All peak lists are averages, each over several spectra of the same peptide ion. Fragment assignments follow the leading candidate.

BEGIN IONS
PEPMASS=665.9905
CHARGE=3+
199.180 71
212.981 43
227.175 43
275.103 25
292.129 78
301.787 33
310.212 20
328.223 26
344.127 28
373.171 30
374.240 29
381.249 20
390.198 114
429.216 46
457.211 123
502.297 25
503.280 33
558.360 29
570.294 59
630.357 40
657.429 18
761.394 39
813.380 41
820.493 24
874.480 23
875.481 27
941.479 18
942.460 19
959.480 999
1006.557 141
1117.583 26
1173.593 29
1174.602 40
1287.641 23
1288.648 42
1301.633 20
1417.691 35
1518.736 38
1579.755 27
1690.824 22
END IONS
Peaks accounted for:
374.240  y3+
502.297  y4+
630.357  y5+
761.394  y6+
874.480  y7+
1173.593  y10+
1287.641  y11+
227.175  b2+
328.223  b3+
310.212  b3-H2O+
381.249  b4-H2O+
199.180  a2+
1174.602  y10+ isotope
Likeliest peptide: LITAT(ph)ENGNQLMQQNIK
Posterior probability: 75%
Alternative assignments: LIT(ph)ATENGNQLMQQNIK (20%)
From protein: Mechanosensitive channel MscK (mscK, P77338)
Species: Escherichia coli

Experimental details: organism=Escherichia coli. Tandem mass spectra were obtained by HCD.